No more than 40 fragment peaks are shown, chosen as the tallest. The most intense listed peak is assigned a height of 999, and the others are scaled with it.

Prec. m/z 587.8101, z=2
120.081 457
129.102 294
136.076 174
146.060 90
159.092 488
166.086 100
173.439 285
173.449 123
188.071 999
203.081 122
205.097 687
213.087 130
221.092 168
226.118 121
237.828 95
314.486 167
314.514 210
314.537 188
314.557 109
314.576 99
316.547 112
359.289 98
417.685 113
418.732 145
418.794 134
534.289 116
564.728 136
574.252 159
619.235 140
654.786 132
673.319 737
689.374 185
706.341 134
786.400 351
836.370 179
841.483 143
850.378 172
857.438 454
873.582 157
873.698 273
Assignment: KENSDVIALW, probability 99%
Modifications: none
Molecular formula: C53H83N13O17
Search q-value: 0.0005
Order taken from the database: K1-D5
Assignments:
159.092 → immonium W
205.097 → y1
574.252 → b5
673.319 → b6
786.400 → b7
857.438 → b8

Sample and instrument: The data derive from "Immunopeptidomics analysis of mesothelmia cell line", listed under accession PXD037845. Biological source: Homo sapiens. The peptides went into the measurement without being digested by a protease. MS/MS acquired on Orbitrap Fusion.